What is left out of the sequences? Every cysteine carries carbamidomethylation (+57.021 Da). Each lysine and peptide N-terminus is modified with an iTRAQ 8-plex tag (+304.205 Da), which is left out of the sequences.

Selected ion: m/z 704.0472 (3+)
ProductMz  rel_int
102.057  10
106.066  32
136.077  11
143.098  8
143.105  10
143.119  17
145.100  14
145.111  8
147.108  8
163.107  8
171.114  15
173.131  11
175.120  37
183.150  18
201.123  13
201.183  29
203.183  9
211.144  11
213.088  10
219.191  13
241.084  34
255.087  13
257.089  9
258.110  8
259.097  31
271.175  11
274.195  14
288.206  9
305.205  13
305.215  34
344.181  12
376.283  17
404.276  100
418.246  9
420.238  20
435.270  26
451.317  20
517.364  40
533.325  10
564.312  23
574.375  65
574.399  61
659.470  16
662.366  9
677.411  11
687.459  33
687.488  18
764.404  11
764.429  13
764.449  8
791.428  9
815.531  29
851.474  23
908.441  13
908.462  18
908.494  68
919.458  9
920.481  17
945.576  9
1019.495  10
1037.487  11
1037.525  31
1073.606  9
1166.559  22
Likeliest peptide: VLGLQEEEGSSLEFLR (confident, 99%)
Modifications: only the fixed ones; Error: -3.0 ppm; Bonds covered: 14 of 15; Neutral mass: 2109.120 Da
Explained peaks: 404.276 -> b(1)+, 908.494 -> y(8)+, 517.364 -> b(2)+, 175.120 -> y(1)+, 687.459 -> b(4)+, 1037.525 -> y(9)+, 815.531 -> b(5)+, 435.270 -> y(3)+, 564.312 -> y(4)+, 851.474 -> y(7)+, 1166.559 -> y(10)+, 376.283 -> a(1)+, 143.119 -> int LG-CO, 659.470 -> a(4)+, 171.114 -> int LG, 201.123 -> int SL, 764.429 -> y(6)+, 271.175 -> y(2)-NH3+, 677.411 -> y(5)+, 288.206 -> y(2)+, 418.246 -> y(3)-NH3+, 1073.606 -> b(7)+, 258.110 -> int QE

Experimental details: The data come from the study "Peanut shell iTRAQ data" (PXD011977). The sample comes from Arachis hypogaea. Experimental condition: run type: fraction series; material: shell; extract: high-pH reversed-phase peptide fraction; itraq channels: mixed treatment conditions. Proteins were digested with trypsin. The data come from TripleTOF 5600.